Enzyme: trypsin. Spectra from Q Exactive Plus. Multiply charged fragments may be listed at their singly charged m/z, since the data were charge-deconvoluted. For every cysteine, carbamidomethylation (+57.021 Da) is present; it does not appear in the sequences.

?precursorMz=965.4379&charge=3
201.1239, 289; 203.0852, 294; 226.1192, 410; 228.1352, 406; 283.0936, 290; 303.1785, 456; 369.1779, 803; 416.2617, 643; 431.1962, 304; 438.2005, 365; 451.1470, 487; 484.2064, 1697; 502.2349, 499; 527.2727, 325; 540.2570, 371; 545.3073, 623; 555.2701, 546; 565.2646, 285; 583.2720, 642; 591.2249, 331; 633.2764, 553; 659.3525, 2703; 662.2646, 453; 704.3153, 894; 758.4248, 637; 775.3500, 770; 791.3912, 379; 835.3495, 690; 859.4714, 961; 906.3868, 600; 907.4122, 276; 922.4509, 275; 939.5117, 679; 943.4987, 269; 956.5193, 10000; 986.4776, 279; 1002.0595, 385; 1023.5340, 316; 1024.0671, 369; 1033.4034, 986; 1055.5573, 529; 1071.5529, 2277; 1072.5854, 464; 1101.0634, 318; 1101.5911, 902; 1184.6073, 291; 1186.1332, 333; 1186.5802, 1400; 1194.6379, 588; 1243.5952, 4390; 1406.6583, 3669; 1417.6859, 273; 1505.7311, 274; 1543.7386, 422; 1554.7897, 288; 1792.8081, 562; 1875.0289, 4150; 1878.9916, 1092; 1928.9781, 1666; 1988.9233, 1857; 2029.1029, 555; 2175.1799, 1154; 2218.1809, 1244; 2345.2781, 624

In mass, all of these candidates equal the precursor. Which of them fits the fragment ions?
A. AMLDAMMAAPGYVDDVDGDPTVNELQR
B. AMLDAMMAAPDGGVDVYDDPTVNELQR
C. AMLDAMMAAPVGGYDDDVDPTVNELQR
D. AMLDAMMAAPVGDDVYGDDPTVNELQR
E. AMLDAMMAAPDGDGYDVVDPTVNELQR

D, sequence AMLDAMMAAPVGDDVYGDDPTVNELQR.

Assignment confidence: near certain, 98%
Fragment annotation: 303.1785 [y2], 416.2617 [y3], 545.3073 [y4], 659.3525 [y5], 758.4248 [y6], 859.4714 [y7], 956.5193 [y8], 1071.5529 [y9], 1186.5802 [y10], 1243.5952 [y11], 1406.6583 [y12], 1505.7311 [y13], 1792.8081 [y16], 1988.9233 [y18], 203.0852 [b2], 431.1962 [b4], 502.2349 [b5], 633.2764 [b6], 835.3495 [b8], 906.3868 [b9], 527.2727 [y9-H2O(2+)], 201.1239 [int TV], 369.1779 [int PVGD], 451.1470 [int YGDD], 484.2064 [int PVGDD], 583.2720 [int PVGDDV]